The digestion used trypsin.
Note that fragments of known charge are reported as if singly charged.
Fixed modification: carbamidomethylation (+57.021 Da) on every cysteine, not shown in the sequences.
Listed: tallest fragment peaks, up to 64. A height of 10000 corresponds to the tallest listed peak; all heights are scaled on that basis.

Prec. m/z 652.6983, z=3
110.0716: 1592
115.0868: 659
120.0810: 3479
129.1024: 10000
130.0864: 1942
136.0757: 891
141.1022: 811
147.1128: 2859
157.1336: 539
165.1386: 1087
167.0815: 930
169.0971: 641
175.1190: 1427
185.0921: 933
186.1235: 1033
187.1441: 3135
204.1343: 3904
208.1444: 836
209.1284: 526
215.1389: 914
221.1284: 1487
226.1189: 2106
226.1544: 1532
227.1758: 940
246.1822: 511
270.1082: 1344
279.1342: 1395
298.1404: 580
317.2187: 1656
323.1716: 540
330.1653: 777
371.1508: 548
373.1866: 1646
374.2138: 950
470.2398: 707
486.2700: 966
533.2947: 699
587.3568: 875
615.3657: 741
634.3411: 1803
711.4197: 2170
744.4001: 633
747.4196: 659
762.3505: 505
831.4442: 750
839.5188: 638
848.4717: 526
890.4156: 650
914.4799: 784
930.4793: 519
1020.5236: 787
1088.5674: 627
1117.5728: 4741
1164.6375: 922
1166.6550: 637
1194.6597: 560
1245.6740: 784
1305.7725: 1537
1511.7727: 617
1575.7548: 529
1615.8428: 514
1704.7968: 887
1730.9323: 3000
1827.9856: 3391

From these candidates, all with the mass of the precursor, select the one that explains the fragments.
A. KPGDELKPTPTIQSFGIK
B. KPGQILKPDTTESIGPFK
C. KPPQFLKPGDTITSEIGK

C = KPPQFLKPGDTITSEIGK. In terms of matched b and y ions, the counts are 7 for A, 5 for B and 16 for C.

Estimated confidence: almost certain
Matched peaks: 147.1128 y1 +K, 204.1343 y2 +G, 317.2187 y3 +I, 533.2947 y5 +SE, 634.3411 y6 +T, 747.4196 y7 +I, 374.2138 y7(2+), 848.4717 y8 +T, 1020.5236 y10 +GD, 1117.5728 y11 +P, 1245.6740 y12 +K, 1730.9323 y16, 1827.9856 y17 +P, 226.1544 b2 +KP, 711.4197 b6, 839.5188 b7 +K, 129.1024 y1-18, 130.0864 y1-17, 186.1235 y2-18, 831.4442 y8-17, 208.1444 b2-18, 209.1284 b2-17, 187.1441 TI-28 internal, 215.1389 TI internal, 226.1189 PQ internal, 270.1082 PGD internal, 323.1716 PPQ internal, 330.1653 DTI internal, 373.1866 PQF internal, 470.2398 PPQF internal, 486.2700 PQFL internal, 120.0810 immonium F